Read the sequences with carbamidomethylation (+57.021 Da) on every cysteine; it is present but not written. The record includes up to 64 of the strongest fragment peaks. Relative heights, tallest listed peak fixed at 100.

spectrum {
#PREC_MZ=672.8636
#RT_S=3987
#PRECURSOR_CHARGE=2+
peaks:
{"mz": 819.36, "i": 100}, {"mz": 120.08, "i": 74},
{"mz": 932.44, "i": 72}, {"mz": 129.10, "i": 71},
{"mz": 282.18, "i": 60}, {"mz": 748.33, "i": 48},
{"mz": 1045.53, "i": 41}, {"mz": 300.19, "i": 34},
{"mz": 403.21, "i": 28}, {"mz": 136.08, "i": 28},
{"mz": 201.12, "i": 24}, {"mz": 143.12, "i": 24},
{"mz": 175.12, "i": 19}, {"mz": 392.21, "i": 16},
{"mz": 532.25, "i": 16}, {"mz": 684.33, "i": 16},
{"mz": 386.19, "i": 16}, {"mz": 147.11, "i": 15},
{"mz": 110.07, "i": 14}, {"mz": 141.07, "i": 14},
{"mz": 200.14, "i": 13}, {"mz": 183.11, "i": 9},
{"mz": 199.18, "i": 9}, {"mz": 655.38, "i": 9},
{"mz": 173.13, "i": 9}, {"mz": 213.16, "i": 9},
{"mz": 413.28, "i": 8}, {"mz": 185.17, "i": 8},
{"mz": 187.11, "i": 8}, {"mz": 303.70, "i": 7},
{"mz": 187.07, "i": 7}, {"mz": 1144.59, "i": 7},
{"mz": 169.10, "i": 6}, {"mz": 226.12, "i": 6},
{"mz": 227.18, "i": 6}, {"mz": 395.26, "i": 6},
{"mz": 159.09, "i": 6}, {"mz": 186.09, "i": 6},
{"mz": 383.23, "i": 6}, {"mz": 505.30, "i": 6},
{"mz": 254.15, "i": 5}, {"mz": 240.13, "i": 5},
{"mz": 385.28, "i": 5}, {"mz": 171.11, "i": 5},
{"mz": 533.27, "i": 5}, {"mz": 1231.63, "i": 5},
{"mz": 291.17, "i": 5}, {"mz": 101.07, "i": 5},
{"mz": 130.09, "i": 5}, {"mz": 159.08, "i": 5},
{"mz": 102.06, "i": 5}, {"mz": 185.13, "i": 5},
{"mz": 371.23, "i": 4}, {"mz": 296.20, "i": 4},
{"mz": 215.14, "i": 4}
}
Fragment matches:
* 819.36 = y7
* 932.44 = y8
* 282.18 = b3-H2O
* 748.33 = y6
* 1045.53 = y9
* 300.19 = b3
* 403.21 = y3
* 201.12 = b2
* 175.12 = y1
* 532.25 = y4
* 386.19 = y3-NH3
* 141.07 = int AS-H2O
* 183.11 = b2-H2O
* 199.18 = int LL-CO
* 173.13 = a2
* 213.16 = int VL
* 413.28 = b4
* 185.17 = int VL-CO
* 187.11 = int SV
* 169.10 = int SV-H2O
* 227.18 = int LL
* 395.26 = b4-H2O
* 385.28 = a4
* 1231.63 = y11
* 159.08 = int AS
* 102.06 = imm E
* 185.13 = int LA
Candidates, best first:
1) ISVLLASEEPMR (99%)
Molecular formula: C58H101N15O19S | Precursor mass error: +0.6 ppm | Intensity explained: 60% | Cleavages seen: 9 of 11 | From protein: DNA polymerase I (polA, A0AAX1K1A8) | Position in protein: 451-462 | Observed mass: 1343.713 Da | Residues the ladder does not order: S7-E8, P10-M11

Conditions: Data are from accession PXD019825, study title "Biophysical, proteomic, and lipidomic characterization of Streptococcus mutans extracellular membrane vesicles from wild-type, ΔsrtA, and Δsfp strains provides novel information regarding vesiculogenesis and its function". Species sampled: Streptococcus mutans serotype C. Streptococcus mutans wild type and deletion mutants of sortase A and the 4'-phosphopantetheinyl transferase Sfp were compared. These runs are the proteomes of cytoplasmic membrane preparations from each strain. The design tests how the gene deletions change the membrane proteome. Sample conditions: material: cytoplasmic membrane; medium: Terleckyj defined medium; genotype: srtA deletion. Proteins were digested with trypsin. Spectra from Q Exactive HF.